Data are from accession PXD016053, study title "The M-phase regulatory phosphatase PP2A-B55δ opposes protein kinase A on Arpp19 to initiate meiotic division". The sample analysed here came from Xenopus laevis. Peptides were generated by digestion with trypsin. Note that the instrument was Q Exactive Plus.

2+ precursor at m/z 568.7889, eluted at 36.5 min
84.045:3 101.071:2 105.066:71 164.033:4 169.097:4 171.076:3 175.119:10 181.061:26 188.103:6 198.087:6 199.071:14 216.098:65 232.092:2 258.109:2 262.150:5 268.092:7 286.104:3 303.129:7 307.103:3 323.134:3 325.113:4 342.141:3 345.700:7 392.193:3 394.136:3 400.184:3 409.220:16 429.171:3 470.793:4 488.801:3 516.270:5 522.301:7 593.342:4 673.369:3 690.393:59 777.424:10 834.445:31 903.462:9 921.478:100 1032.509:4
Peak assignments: 921.478 -> y9, 216.098 -> b2, 690.393 -> y6, 834.445 -> y8, 409.220 -> y3, 199.071 -> b2-NH3, 777.424 -> y7, 175.119 -> y1, 903.462 -> y9-H2O, 303.129 -> b3, 345.700 -> y6++, 522.301 -> y4, 198.087 -> b2-H2O, 188.103 -> a2, 262.150 -> y2, 516.270 -> y10-H2O++, 593.342 -> y5, 1032.509 -> y10-NH3, 169.097 -> int(PA), 286.104 -> b3-NH3, 392.193 -> y3-NH3, 673.369 -> y6-NH3, 429.171 -> b5-H2O, 342.141 -> b4-H2O, 84.045 -> Imm-Q-NH3, 101.071 -> Imm-Q, 232.092 -> int(SGS)
Plausible peptides:
- SQSGSPAIFSR: secure, 99%
Modified residues: none
Molecular formula: C48H77N15O17
Mass error: +0.9 ppm
Share of listed intensity explained: 75%
Bond coverage: 9 of 10
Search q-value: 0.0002
Neutral mass: 1135.563 Da